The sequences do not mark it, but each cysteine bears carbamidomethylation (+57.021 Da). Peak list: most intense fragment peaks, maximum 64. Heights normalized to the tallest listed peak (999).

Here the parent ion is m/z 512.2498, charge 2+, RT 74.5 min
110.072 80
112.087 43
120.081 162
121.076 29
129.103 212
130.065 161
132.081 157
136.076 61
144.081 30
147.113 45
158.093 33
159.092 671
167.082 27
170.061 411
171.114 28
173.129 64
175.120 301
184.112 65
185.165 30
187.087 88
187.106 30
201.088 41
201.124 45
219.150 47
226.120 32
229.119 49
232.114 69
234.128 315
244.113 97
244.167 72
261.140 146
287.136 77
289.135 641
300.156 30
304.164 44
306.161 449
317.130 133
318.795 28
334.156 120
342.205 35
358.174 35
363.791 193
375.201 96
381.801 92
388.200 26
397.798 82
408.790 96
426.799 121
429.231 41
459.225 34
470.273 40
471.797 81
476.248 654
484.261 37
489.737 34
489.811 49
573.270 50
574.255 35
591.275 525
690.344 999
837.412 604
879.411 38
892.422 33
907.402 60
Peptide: WFVDTAER
Confidence in the match: 99%
Error: +2.8 ppm
Intensity explained: 53%
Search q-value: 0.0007
Source protein: GATOR2 complex protein WDR24 (WDR24, Q96S15)
Species: Homo sapiens
Residues the ladder does not order: none
Explained peaks:
m/z 112.087: imm(R-NH3)
m/z 120.081: imm(F)
m/z 158.093: y1-NH3
m/z 159.092: imm(W)
m/z 175.120: y1
m/z 201.088: AE internal
m/z 287.136: y2-NH3
m/z 304.164: y2
m/z 306.161: a2
m/z 334.156: b2
m/z 358.174: y3-NH3
m/z 375.201: y3
m/z 459.225: y4-NH3
m/z 476.248: y4
m/z 573.270: y5-H2O
m/z 591.275: y5
m/z 690.344: y6
m/z 837.412: y7

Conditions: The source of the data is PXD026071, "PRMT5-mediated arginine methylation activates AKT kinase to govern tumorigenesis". Derived from Homo sapiens. The study asks whether arginine methylation directly regulates AKT kinase activity and identifies PRMT5-mediated symmetric dimethylation of AKT1 at R391. For mass spectrometry, HA-AKT1 was expressed in HEK293T cells, immunoprecipitated, gel-purified and digested to map the methylation site. Sample conditions: strain: HEK293T; material: cells; genotype: HA-AKT1 overexpression; time: 48 h post transfection; extract: HA immunoprecipitation, AKT1 gel band. Proteolytic enzyme: trypsin. Fragmentation was carried out by HCD, with Orbitrap Fusion Lumos as the instrument.